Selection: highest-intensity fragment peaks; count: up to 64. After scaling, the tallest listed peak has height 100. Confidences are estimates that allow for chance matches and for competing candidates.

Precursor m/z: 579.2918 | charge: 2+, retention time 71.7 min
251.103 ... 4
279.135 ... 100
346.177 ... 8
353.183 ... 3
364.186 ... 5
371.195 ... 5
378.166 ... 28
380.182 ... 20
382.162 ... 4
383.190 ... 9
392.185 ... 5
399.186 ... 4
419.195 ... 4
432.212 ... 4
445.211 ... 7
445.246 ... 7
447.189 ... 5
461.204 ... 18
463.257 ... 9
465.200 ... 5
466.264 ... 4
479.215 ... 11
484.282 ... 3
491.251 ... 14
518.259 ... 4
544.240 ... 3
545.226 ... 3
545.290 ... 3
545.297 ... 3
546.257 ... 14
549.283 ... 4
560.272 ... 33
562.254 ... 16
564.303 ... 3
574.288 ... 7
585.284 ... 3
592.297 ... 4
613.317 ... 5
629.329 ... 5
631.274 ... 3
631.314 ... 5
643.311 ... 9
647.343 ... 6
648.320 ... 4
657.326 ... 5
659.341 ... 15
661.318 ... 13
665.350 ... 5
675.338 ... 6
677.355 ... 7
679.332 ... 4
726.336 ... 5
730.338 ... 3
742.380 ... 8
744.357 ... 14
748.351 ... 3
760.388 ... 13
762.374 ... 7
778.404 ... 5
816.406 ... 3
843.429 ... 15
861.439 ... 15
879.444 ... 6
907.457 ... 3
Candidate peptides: {"VDYLSVTTPY": 0.99}
Mods: none
Molecular formula: C54H80N10O18
Error: +3.3 ppm
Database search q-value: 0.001
Precursor neutral mass: 1156.569 Da
Specificity: one end was not made by the enzyme
Identified fragments: 279.135 y2, 560.272 b5-H2O, 378.166 b3, 380.182 y3, 861.439 b8-H2O, 659.341 b6-H2O, 491.251 b4, 760.388 b7-H2O, 479.215 internal-DYLS, 463.257 a4, 346.177 internal-YLS-H2O, 677.355 b6, 879.444 b8, 392.185 internal-DYL, 778.404 b7, 364.186 internal-YLS

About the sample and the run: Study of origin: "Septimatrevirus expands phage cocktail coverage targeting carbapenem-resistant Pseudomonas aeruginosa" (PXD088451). Cleavage enzyme: trypsin. Instrument = timsTOF HT.